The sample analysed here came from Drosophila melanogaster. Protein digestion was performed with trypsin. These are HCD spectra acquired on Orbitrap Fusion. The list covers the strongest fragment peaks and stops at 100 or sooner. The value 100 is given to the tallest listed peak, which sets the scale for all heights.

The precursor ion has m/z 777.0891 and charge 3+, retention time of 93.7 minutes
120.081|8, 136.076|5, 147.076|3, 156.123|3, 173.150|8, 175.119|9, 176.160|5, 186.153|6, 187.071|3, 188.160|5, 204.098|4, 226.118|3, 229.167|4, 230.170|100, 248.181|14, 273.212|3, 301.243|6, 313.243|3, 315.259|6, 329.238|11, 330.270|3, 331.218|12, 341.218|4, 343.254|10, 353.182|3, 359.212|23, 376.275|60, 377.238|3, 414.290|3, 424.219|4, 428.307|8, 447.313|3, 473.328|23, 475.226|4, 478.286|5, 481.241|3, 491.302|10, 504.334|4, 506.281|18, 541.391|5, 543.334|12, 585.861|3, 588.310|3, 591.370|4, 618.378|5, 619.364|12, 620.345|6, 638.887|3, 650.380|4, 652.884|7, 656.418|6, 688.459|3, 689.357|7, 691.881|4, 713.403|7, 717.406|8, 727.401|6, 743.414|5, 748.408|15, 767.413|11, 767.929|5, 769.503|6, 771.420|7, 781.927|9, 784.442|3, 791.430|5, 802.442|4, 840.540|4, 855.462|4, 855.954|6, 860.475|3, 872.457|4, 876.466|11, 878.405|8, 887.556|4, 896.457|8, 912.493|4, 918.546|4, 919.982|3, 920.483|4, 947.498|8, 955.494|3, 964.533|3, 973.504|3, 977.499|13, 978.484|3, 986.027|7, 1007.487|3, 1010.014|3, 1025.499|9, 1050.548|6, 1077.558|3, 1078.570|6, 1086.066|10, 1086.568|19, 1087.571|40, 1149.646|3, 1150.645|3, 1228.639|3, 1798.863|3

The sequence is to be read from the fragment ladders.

At charge 3+, a precursor m/z of 777.0891 gives a neutral mass of 2328.245 Da.

y ladder as read from the C-terminus, with water plus a proton (19.018) as the base:
y1 376.275: +357.257 = K(+229.16)
y2 491.302: +115.027 = D
y3 620.345: +129.043 = E
y4 767.413: +147.068 = F
y5 896.457: +129.044 = E
y6 1025.499: +129.042 = E
Spacing between the final y ion and MH+: 1303.75 = an unassigned stretch

b series (read from the N-terminus; start 1.007, a proton):
b1 359.212: +358.205 = E with the terminal +229.16
b2 506.281: +147.069 = F
b3 619.364: +113.083 = L/I
b4 748.408: +129.044 = E
b5 876.466: +128.058 = Q
b6 947.498: +71.032 = A

Across the two ladders, b 947.498 to the complement of y 1025.499: 357.26 = K(+229.16)

[TMT6plex]-EFLEQAK[TMT6plex]EEFEDK[TMT6plex], calculated mass 2328.246 Da, is the peptide that was matched. The masses do not tell L from I, so that choice is not read from the ladders.

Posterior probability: 99%
Interpreted peaks:
* 120.081 = Imm-F
* 230.170 = cleaved tag
* 331.218 = a1
* 359.212 = b1
* 376.275 = y1
* 478.286 = a2
* 491.302 = y2
* 506.281 = b2
* 591.370 = a3
* 619.364 = b3
* 620.345 = y3
* 652.884 = b7++
* 691.881 = y7++
* 717.406 = b8++
* 727.401 = y8++
* 748.408 = b4
* 767.413 = y4
* 771.420 = precursor-NH3+++
* 781.927 = b9++
* 791.430 = y9++
* 855.462 = b10++
* 855.954 = y10++
* 876.466 = b5
* 896.457 = y5
* 912.493 = y11++
* 919.982 = b11++
* 920.483 = b11++ iso1
* 947.498 = b6
* 977.499 = b12++
* 986.027 = y12++
* 1007.487 = y6-H2O
* 1025.499 = y6